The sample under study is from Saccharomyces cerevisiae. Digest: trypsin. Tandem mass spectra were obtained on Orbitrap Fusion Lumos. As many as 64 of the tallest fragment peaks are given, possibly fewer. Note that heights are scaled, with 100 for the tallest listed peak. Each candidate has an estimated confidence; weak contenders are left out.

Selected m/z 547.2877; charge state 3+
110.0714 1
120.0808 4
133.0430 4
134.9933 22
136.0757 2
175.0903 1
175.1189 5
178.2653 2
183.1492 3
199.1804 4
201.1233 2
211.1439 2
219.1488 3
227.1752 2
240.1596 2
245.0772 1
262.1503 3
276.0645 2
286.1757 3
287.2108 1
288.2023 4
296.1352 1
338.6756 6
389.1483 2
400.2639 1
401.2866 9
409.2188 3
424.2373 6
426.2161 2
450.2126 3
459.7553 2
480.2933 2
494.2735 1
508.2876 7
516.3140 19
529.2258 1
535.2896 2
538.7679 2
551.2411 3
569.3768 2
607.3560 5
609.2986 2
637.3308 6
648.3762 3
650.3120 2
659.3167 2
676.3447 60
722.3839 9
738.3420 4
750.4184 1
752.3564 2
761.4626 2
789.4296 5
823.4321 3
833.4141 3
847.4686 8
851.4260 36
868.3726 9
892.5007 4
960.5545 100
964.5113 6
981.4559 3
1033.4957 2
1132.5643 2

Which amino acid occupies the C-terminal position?
Arginine (R)

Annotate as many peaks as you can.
{"175.1189": "y1", "288.2023": "y2", "401.2866": "y3", "516.3140": "y4", "676.3447": "y5", "338.6756": "y5 2+", "789.4296": "y6", "1033.4957": "y8", "1132.5643": "y9", "201.1233": "b2", "409.2188": "b4", "508.2876": "b5", "607.3560": "b6", "722.3839": "b7", "851.4260": "b8", "426.2161": "b8 2+", "964.5113": "b9", "659.3167": "y5-NH3", "833.4141": "b8-H2O", "480.2933": "a5", "823.4321": "a8", "199.1804": "int IL-CO", "227.1752": "int IL", "245.0772": "int DE", "276.0645": "int C[Carbamidomethyl]D", "296.1352": "int SAH", "389.1483": "int IC[Carbamidomethyl]D", "110.0714": "Imm-H", "133.0430": "Imm-C(cam)"}

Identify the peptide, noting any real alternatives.
LSAHVVDEIC[Carbamidomethyl]DILR
Chance of being right: 0.99

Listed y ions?
y1, y2, y3, y4, y5, y6, y8 and y9.